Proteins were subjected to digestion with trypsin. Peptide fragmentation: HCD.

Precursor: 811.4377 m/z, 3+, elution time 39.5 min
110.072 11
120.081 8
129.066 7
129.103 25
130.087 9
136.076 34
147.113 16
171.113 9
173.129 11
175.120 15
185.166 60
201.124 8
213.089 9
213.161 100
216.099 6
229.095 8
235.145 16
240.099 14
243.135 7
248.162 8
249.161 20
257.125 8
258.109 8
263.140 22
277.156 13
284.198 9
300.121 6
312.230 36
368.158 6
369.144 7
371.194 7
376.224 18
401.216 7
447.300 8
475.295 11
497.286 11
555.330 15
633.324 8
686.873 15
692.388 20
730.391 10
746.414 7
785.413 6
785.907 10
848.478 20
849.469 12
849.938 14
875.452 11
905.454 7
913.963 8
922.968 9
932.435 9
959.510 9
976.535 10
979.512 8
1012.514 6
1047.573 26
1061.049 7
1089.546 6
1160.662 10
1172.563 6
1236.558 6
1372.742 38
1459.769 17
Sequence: VLVYIEQQSPDIAQGVHGHLTK
How sure: confident, 99%
PTMs: none; Elemental formula: C109H174N30O33; Calculated mass: 2431.2860 Da; Precursor error: +2.2 ppm; Intensity explained: 80%; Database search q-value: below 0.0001; Residues the ladder does not order: V1-L2, E6-Q8, P10-D11, G15-V16, G18-L20
Fragment annotation: 110.072 -> immonium H, 129.103 -> y1-H2O, 130.087 -> y1-NH3, 136.076 -> immonium Y, 147.113 -> y1, 185.166 -> a2, 213.089 -> internal-PD, 213.161 -> b2, 216.099 -> internal-QS, 235.145 -> internal-VY-CO, 240.099 -> internal-EQ-H2O, 243.135 -> internal-IE, 248.162 -> y2, 249.161 -> internal-YI-CO, 257.125 -> internal-QQ, 258.109 -> internal-EQ, 263.140 -> internal-VY, 277.156 -> internal-YI, 300.121 -> internal-SPD, 312.230 -> b3, 371.194 -> internal-IEQ, 376.224 -> internal-LVY, 447.300 -> a4, 475.295 -> b4, 555.330 -> y5, 686.873 -> y13 2+, 692.388 -> y6, 730.391 -> y14 2+, 785.413 -> y15-H2O 2+, 785.907 -> y15-NH3 2+, 848.478 -> y8, 849.938 -> y16-NH3 2+, 913.963 -> y17-H2O 2+, 922.968 -> y17 2+, 959.510 -> y9-NH3, 976.535 -> y9, 979.512 -> y18 2+, 1047.573 -> y10, 1061.049 -> y19 2+, 1160.662 -> y11, 1372.742 -> y13, 1459.769 -> y14